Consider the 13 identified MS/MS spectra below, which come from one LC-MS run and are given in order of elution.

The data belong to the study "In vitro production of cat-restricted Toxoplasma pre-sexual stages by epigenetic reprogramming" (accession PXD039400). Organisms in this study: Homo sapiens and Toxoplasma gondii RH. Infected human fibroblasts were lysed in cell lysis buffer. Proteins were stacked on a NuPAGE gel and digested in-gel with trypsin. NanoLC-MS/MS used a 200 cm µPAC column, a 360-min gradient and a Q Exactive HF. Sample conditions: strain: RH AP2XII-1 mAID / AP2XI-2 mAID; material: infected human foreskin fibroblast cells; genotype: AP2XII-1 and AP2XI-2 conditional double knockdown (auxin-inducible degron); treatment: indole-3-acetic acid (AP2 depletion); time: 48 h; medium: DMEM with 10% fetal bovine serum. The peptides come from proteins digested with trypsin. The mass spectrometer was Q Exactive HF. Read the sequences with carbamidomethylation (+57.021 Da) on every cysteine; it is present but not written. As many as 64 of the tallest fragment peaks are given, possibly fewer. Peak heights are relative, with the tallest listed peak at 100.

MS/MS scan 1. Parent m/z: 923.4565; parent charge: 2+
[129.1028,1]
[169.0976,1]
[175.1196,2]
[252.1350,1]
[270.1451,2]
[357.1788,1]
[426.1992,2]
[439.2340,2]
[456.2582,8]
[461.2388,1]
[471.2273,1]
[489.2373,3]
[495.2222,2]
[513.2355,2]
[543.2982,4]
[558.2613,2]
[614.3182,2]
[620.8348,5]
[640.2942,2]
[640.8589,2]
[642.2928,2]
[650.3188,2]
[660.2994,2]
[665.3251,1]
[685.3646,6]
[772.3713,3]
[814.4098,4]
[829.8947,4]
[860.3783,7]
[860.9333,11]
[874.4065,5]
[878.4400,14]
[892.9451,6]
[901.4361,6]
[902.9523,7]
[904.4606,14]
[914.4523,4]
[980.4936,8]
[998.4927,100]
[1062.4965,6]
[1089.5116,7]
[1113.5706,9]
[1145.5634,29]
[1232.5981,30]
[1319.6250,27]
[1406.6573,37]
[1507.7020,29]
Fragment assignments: AP internal (169.10), y_1 (175.12), PAT-18 internal (252.14), PAT internal (270.15), PATS internal (357.18), y_4-17 (439.23), y_4 (456.26), b_7 (614.32), y_7 (685.36), y_8 (814.41), y_17-17^2 (829.89), y_9 (901.44), parent-18^2 (914.45), y_10-18 (980.49), y_10 (998.49), y_11 (1145.56), y_13 (1319.63), y_14 (1406.66), y_15 (1507.70)
Proposed sequence: VAPATSSSFPSEAASPPSR [99%]
Mass error: +4.3 ppm; Residues whose order the peaks leave open: V1-A4, A13-S15, P16-S18

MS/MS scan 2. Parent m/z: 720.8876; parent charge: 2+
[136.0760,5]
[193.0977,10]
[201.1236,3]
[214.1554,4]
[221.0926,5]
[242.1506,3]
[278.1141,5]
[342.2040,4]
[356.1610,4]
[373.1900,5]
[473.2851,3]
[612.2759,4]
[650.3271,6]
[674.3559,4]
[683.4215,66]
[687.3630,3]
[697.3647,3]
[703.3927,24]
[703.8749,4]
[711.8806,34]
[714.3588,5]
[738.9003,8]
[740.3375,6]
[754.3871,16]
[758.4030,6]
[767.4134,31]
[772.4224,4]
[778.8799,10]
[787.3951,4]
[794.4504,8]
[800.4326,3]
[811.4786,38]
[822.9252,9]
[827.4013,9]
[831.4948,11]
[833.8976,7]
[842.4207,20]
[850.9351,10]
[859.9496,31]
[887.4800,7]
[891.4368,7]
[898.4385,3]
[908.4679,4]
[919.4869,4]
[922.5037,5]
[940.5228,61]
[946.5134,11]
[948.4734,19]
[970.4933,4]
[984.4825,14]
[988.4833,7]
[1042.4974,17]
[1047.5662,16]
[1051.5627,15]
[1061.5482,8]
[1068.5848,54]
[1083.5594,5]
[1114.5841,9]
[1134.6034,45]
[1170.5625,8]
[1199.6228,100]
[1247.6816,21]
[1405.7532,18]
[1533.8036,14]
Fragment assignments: a_2 (214.16), b_2 (242.15), b_3-17 (356.16), b_3 (373.19), y_4 (473.29), y_6 (683.42), parent-18^2 (711.88), b_6-18 (740.34), y_7-17 (794.45), y_7 (811.48), y_8 (940.52), y_9-17 (1051.56), y_9 (1068.58), y_10 (1199.62)
Proposed sequence: QLMQEQPLQVAR [99%]
Mass error: +3.6 ppm; Protein: 26S proteasome regulatory subunit 7, putative (BN1205_028150, B6KRJ2); Residues whose order the peaks leave open: Q1-L2, P7-L8, Q9-R12

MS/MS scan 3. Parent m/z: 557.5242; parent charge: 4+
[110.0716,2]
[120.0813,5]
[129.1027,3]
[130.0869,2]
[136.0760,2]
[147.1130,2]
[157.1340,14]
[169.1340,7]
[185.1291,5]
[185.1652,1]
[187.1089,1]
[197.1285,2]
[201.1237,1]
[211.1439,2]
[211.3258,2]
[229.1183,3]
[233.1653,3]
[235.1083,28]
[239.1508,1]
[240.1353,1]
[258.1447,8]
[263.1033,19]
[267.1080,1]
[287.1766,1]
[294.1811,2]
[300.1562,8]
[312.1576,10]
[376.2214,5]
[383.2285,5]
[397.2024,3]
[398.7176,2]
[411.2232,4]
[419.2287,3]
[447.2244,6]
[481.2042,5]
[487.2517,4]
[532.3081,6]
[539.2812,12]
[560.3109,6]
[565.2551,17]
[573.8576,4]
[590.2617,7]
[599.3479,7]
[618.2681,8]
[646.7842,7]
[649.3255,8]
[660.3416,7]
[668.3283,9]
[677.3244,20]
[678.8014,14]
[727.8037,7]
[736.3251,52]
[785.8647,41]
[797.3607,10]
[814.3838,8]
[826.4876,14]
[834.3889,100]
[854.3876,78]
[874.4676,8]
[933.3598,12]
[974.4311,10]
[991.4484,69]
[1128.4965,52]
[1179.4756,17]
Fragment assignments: Imm-H (110.07), Imm-F (120.08), y_1-18 (129.10), y_1-17 (130.09), Imm-Y (136.08), y_1 (147.11), a_2 (157.13), PV-28 internal (169.13), b_2 (185.13), PV internal (197.13), LD-28 internal (201.12), LP internal (211.14), LD internal (229.12), DF-28 internal (235.11), y_2-17 (258.14), DF internal (263.10), EH internal (267.11), b_3 (300.16), PVD internal (312.16), y_3 (376.22), PVDV internal (411.22), a_4 (419.23), b_4 (447.22), DVEH internal (481.20), y_4 (539.28), b_5 (560.31), y_5 (668.33), PVDVEH internal (677.32), y_11^2 (678.80), y_12-17^2 (727.80), y_12^2 (736.33), y_13^2 (785.86), y_6 (797.36), y_14^2 (834.39), y_7 (854.39), y_8-17 (974.43), y_8 (991.45), y_9 (1128.50)
Proposed sequence: ALDFLPVDVEHHGEEYTQK [99%]
Mass error: +3.8 ppm; Residues whose order the peaks leave open: A1-L2, V9-E10, T17-Q18

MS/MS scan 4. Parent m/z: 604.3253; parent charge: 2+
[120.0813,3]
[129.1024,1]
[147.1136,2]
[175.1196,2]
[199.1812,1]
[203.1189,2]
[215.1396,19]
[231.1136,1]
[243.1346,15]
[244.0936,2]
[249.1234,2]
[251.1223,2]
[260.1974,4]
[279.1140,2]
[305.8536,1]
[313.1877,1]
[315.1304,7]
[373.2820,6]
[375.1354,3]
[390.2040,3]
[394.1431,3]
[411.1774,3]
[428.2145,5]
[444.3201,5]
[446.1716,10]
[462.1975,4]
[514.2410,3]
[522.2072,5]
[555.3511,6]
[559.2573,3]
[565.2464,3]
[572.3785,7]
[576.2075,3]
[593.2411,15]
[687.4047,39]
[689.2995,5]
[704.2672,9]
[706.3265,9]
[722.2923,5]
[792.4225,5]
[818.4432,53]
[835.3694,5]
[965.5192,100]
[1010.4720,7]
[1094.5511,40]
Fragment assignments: Imm-F (120.08), y_1-18 (129.10), y_1 (147.11), a_2 (215.14), b_2 (243.13), DQ internal (244.09), y_2 (260.20), QAI internal (313.19), DQA internal (315.13), y_3 (373.28), MDQ internal (375.14), b_3 (390.20), FMD internal (394.14), DQAI internal (428.21), y_4 (444.32), MDQA internal (446.17), FMDQ internal (522.21), y_5-17 (555.35), y_5 (572.38), y_6 (687.40), y_7 (818.44), b_7 (835.37), y_8 (965.52), y_9 (1094.55)
Proposed sequence: IEFMDQAILK [99%]
Mass error: +3.5 ppm; Protein: Micronemal protein 1 galectin-like domain-containing protein (BN1205_034010, B9QG92); Residues whose order the peaks leave open: none

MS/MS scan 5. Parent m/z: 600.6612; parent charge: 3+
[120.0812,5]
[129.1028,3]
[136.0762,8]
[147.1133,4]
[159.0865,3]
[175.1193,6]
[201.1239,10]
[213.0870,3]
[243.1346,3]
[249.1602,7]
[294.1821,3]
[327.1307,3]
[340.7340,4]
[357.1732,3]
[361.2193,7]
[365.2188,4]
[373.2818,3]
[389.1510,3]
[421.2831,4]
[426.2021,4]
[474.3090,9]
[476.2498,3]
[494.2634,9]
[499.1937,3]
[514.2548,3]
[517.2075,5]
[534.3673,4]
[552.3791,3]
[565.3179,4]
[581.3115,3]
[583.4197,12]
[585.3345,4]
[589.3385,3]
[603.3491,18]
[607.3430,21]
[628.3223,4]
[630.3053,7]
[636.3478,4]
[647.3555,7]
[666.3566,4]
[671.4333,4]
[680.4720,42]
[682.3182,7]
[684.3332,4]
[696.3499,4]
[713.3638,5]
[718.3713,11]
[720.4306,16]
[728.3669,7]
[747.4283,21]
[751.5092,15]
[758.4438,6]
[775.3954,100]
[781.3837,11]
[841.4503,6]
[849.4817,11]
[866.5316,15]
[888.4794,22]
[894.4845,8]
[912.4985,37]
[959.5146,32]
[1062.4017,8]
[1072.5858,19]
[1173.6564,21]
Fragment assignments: Imm-Y (136.08), y_1 (175.12), EL internal (243.13), a_2 (249.16), y_3 (361.22), y_4 (474.31), y_5-18 (585.33), y_5 (603.35), y_12-17^2 (647.36), y_6 (718.37), b_6 (728.37), y_7 (775.40), b_7 (841.45), y_8 (888.48), b_8-18 (894.48), b_8 (912.50), y_9 (959.51), y_10 (1072.59), y_11 (1173.66)
Proposed sequence: YLNVHTLAIGDELVSR [99%]
Mass error: +2.2 ppm; Protein: molybdopterin adenylyltransferase (BN1205_014305, A0A0F7UNE7); Residues whose order the peaks leave open: Y1-H5, V14-S15

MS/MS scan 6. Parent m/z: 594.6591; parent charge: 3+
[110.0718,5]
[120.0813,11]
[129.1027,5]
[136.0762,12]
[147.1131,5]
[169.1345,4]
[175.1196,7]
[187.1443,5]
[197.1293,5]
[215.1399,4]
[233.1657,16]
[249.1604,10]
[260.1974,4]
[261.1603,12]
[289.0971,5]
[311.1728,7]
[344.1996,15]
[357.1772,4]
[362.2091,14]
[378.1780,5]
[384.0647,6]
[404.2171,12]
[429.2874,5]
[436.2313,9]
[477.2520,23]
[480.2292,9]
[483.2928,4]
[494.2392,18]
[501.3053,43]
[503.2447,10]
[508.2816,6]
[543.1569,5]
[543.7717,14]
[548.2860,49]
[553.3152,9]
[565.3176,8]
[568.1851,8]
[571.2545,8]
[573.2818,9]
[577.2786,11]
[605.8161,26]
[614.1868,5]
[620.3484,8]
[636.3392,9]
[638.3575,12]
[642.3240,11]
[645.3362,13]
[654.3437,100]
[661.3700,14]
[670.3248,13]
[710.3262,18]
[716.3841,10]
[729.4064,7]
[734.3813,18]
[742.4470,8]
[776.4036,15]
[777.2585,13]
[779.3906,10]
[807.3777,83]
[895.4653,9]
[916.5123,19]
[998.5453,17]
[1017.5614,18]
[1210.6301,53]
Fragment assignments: Imm-H (110.07), Imm-F (120.08), y_1-18 (129.10), y_1 (147.11), TL-28 internal (187.14), TL-18 internal (197.13), TL internal (215.14), a_2 (233.17), b_2 (261.16), y_6-17^2 (311.17), b_3-18 (344.20), b_3 (362.21), y_5-18 (483.29), y_5 (501.31), y_10-18^2 (548.29), PPDFN internal (571.25), y_11^2 (605.82), y_6-18 (620.35), y_12-18^2 (645.34), y_12^2 (654.34), PPDFNV internal (670.32), PDFNVH internal (710.33), y_9 (998.55), y_11 (1210.63)
Proposed sequence: IFTLPPDFNVHPTVGK [99%]
Mass error: +2.4 ppm; Protein: 2-oxoglutarate dehydrogenase, mitochondrial (BN1205_103920, A0A125YTY5); Residues whose order the peaks leave open: I1-F2, P6-D7, F8-H11, P12-G15

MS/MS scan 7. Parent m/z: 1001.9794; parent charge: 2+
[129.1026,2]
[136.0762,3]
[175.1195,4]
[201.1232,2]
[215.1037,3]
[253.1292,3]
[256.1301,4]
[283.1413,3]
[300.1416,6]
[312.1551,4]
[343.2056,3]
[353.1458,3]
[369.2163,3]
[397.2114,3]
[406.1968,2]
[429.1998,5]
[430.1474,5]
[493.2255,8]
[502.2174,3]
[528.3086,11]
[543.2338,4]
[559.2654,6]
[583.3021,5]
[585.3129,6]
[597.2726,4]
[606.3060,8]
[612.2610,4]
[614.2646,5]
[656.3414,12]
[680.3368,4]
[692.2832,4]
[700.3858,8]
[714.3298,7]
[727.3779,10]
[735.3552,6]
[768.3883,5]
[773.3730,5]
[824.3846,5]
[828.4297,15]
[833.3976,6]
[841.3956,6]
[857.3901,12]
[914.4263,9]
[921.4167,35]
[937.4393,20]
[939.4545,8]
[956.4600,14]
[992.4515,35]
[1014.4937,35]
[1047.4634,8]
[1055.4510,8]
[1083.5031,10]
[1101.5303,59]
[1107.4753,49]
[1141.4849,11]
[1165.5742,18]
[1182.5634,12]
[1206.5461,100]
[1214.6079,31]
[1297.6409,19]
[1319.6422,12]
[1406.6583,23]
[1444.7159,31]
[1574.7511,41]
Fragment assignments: y_1-18 (129.10), SI internal (201.12), b_2 (215.10), PAS internal (256.13), VDP internal (312.16), PASI internal (369.22), y_4 (406.20), b_4 (429.20), y_5 (493.23), y_6 (606.31), y_7 (735.36), y_9 (921.42), y_10 (992.45), y_11 (1107.48), y_12 (1206.55), y_13 (1319.64), y_14 (1406.66), y_16 (1574.75)
Proposed sequence: VDVDPASIVDAGEEISSGDK [99%]
Mass error: +3.2 ppm; Residues whose order the peaks leave open: V1-D2, V3-D4, P5-A6, G12-E13, S17-K20

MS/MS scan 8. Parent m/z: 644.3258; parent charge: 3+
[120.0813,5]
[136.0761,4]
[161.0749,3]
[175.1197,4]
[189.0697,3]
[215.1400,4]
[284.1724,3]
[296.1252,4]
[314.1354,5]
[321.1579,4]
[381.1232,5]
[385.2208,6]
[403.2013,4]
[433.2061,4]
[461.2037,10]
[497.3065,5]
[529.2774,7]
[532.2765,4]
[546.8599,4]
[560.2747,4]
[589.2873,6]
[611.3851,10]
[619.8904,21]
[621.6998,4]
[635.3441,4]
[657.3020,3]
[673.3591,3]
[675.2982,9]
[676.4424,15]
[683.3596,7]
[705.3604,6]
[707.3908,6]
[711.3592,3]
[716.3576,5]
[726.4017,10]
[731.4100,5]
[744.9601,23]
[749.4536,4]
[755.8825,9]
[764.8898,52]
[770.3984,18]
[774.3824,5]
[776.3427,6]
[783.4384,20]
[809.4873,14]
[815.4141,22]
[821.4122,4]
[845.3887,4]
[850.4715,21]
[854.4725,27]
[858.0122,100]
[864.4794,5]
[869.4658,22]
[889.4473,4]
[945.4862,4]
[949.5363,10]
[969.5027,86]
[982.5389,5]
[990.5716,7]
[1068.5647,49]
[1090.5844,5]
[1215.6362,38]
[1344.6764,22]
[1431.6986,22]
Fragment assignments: Imm-F (120.08), a_2 (161.07), b_2 (189.07), LT internal (215.14), y_2 (284.17), PSE-18 internal (296.13), PSE internal (314.14), y_3 (385.22), b_4 (403.20), FVDA internal (433.21), PSEF internal (461.20), PSEFV internal (560.27), y_5 (611.39), PSEFVD internal (675.30), y_13^2 (716.36), y_6 (726.40), y_14-18^2 (755.88), y_14^2 (764.89), y_7 (783.44), y_15^2 (815.41), b_8-18 (845.39), y_8 (854.47), y_9 (969.50), y_10 (1068.56), y_11 (1215.64), y_12 (1344.68), y_13 (1431.70)
Proposed sequence: GMLTPSEFVDAGDLLTHK [99%]
Mass error: +2.6 ppm; Protein: Autophagocytosis associated protein, putative (BN1205_061200, B9Q737); Residues whose order the peaks leave open: G1-M2, H17-K18

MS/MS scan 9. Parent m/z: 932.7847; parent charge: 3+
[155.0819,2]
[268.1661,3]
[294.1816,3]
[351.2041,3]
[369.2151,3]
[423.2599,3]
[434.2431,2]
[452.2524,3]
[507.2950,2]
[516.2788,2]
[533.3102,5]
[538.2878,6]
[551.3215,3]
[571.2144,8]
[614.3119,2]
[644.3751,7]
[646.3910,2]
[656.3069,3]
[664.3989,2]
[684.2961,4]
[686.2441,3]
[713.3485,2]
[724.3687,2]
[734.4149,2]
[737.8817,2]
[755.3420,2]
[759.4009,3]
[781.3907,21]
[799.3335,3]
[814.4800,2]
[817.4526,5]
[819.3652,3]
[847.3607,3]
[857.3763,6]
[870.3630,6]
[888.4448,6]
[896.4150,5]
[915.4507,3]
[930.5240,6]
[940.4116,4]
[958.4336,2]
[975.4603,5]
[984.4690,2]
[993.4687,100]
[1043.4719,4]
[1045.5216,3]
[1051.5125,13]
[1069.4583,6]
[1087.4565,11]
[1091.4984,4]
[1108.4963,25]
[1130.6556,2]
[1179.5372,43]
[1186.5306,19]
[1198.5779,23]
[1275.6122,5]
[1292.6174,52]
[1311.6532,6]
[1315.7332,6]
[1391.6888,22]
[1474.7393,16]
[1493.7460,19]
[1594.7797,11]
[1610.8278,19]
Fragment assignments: y_5^2 (294.18), y_6 (644.38), b_13-17^2 (684.30), y_7 (759.40), b_8 (857.38), y_8 (888.44), b_9-18 (940.41), b_9 (958.43), y_9 (1051.51), b_10-18 (1069.46), b_10 (1087.46), b_11 (1186.53), y_10 (1198.58), y_11 (1311.65), y_14 (1610.83)
Proposed sequence: CFAHANGVTEVPTTIFYEDGELLGR [90%]
Mass error: +3.5 ppm; Protein: Glutaredoxin domain-containing protein (BN1205_035940, B9PNS0); Residues whose order the peaks leave open: C1-V8, P12-T14, E21-R25

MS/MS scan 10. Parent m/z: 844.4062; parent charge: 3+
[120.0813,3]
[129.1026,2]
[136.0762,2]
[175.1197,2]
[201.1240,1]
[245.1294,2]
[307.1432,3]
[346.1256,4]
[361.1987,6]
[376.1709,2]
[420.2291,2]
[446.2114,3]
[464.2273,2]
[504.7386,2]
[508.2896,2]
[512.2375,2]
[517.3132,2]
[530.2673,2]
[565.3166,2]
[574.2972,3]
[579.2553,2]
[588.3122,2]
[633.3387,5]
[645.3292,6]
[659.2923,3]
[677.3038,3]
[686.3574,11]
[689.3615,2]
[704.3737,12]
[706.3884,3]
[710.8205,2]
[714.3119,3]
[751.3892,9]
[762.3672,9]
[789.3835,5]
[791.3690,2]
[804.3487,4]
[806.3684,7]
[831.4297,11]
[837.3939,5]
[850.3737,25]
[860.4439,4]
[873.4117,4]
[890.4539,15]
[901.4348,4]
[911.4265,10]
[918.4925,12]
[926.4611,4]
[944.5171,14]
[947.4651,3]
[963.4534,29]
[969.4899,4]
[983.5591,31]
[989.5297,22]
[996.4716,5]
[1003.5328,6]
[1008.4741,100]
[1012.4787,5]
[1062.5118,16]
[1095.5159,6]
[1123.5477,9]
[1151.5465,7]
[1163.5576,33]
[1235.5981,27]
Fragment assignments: Imm-F (120.08), Imm-Y (136.08), y_1 (175.12), y_8^2 (504.74), y_4 (508.29), y_5 (565.32), y_6 (751.39), b_7 (791.37), y_7 (911.43), y_8 (1008.47), y_10 (1235.60)
Proposed sequence: LAACFLDSM[+15.9949]ATVNLPCWGYGIR [90%]
Mass error: +6.3 ppm; Protein: Alpha-1,4 glucan phosphorylase (BN1205_094750, A0A125YFU7); Residues whose order the peaks leave open: L1-D7, S8-V12, N13-L14, Y19-I21
Another precursor seems to contribute: SEELAFEYCNAGGIATIANVICK (3+), giving y_2 (307.14), b_3 (346.13), y_3 (420.23), y_5 (633.34), y_6 (704.37)

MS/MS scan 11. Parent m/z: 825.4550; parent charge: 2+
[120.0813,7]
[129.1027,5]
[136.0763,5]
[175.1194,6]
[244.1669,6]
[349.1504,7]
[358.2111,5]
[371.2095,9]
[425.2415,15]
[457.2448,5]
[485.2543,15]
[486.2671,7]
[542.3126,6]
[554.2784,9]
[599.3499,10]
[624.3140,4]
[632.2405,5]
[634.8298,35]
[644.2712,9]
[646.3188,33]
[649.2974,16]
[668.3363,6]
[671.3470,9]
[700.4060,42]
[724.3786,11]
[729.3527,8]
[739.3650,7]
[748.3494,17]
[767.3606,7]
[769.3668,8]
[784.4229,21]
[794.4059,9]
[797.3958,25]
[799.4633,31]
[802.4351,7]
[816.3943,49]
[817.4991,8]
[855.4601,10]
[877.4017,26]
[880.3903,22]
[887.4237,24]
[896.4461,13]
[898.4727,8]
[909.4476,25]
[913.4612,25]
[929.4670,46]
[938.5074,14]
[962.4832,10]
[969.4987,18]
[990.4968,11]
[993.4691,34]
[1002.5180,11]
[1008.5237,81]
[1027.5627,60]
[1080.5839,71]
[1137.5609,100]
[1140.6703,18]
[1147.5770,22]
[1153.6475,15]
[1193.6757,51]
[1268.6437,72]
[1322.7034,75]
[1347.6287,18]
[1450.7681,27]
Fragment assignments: Imm-F (120.08), y_1 (175.12), b_4 (457.24), y_7 (938.51), y_9 (1080.58), y_10 (1193.68), y_11 (1322.70), y_12 (1450.77)
Proposed sequence: AKQELAAFFQELVR [90%]
Mass error: +1.1 ppm; Protein: LETM1 domain-containing protein LETM2,mitochondrial (BN1205_082170, V4Z0I9); Residues whose order the peaks leave open: A1-K2, F8-V13
Another precursor seems to contribute: LPSRDEVTAIADLVLSM[+15.9949]PTSGER (3+), giving y_6 (646.32), b_9 (969.50), y_9 (993.47), b_12 (1268.64)

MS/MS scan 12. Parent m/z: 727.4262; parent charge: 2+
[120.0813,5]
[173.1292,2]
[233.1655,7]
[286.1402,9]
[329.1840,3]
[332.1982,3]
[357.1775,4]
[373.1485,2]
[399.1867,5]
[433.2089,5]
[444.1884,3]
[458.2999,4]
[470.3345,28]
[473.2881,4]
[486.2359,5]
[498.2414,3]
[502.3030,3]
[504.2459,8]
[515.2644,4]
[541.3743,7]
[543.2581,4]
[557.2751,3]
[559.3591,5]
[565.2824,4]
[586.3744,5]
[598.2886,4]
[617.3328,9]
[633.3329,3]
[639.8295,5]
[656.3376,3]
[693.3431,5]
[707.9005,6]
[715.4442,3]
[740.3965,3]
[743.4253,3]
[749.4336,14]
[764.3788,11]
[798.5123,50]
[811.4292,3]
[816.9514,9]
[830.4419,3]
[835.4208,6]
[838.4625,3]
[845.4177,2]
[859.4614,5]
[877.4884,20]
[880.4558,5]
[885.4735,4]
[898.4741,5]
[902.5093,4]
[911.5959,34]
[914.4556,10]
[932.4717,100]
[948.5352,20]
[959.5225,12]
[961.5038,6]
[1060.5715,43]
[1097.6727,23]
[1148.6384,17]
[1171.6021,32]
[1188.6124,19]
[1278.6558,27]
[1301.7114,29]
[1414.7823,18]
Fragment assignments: b_3 (286.14), b_4 (357.18), DAW internal (373.15), ADAW internal (444.19), y_4 (470.33), DAWI internal (486.24), a_5 (515.26), y_5 (541.37), b_5 (543.26), b_6 (656.34), y_8 (798.51), y_9 (911.60), y_10 (1097.67)
Proposed sequence: VADAWIASVAPLLK [90%]
Mass error: +2.6 ppm; Protein: Putative transmembrane protein (BN1205_061620, V4Z6B3); Residues whose order the peaks leave open: V1-D3, A7-V9, P11-K14
Another precursor seems to contribute: QVTITGSAASISLAQYLINAR (3+), giving b_3 (329.18), y_6 (749.43), y_7 (877.49), y_10 (1148.64)

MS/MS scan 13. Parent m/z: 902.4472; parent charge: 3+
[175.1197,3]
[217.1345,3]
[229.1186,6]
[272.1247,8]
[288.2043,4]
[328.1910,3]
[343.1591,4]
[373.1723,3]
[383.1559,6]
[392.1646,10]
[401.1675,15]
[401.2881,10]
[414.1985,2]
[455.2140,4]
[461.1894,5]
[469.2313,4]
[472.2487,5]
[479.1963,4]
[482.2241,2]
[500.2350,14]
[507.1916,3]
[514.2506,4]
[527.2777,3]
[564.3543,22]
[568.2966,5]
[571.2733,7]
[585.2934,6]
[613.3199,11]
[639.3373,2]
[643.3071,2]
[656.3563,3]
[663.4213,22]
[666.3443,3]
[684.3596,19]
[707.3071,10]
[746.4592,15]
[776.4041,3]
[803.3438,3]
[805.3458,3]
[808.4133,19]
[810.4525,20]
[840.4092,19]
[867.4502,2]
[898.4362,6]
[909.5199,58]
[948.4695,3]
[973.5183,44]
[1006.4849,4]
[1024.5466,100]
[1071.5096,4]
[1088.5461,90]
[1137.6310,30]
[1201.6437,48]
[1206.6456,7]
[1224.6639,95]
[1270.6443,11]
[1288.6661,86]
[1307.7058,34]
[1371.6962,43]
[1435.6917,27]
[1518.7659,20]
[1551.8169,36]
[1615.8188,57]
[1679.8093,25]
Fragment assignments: y_1 (175.12), VE internal (229.12), b_3 (272.12), y_2 (288.20), IND internal (343.16), a_4 (373.17), b_4-18 (383.16), PFM[+15.9949] internal (392.16), b_4 (401.17), y_3 (401.29), AIND internal (414.20), PFM[+15.9949]S internal (479.20), b_5-18 (482.22), b_5 (500.24), DPFM[+15.9949] internal (507.19), y_4 (564.35), b_6 (613.32), y_5 (663.42), b_7-18 (666.34), b_7 (684.36), PFM[+15.9949]SLD internal (707.31), y_6-64 (746.46), y_13-64^2 (808.41), y_6 (810.45), y_13^2 (840.41), y_7-64 (909.52), y_7 (973.52), y_8-64 (1024.55), y_8-17 (1071.51), y_8 (1088.55), y_9-64 (1137.63), y_9 (1201.64), y_10-64 (1224.66), b_12 (1270.64), y_10 (1288.67), y_11-64 (1371.70), y_11 (1435.69), y_12-64 (1518.77), y_13-64 (1615.82), y_13 (1679.81)
Proposed sequence: GDVEVLAINDPFM[+15.9949]SLDYM[+15.9949]VYLLR [99%]
Mass error: +2.6 ppm; Residues whose order the peaks leave open: G1-V3, I8-D10, P11-F12